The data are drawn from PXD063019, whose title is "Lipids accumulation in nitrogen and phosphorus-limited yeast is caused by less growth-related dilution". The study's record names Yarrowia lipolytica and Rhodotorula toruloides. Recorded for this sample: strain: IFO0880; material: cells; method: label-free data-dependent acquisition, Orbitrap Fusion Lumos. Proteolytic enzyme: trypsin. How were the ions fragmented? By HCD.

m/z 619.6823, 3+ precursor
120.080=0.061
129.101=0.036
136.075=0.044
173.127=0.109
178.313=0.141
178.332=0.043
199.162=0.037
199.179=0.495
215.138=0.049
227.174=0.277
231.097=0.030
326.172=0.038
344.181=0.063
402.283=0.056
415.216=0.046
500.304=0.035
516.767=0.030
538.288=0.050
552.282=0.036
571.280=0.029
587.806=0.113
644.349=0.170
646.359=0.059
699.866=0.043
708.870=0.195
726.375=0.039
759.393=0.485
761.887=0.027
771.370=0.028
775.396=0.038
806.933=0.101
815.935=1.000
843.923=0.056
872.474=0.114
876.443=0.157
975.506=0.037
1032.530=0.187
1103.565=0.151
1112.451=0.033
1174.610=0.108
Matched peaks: 129.10 = y1-H2O, 199.18 = a2, 215.14 = internal-LT, 227.17 = b2, 231.10 = internal-TE, 326.17 = internal-LTE-H2O, 344.18 = internal-LTE, 402.28 = y3, 415.22 = internal-TELA, 516.77 = y9++, 552.28 = y10++, 587.81 = y11++, 644.35 = y12++, 646.36 = y5, 699.87 = y13-H2O++, 708.87 = y13++, 759.39 = y14++, 775.40 = y6, 806.93 = y15-H2O++, 815.94 = y15++, 872.47 = y16++, 876.44 = y7, 975.51 = y8, 1032.53 = y9, 1103.57 = y10, 1174.61 = y11
Top hit: LILTELAAGVTEEDVRK - very high
Modified residues: none; Calculated monoisotopic mass: 1856.0255 Da; Precursor error: -0.2 ppm; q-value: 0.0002; Measured neutral mass: 1856.025 Da; Order taken from the database: E13-D14, V15-K17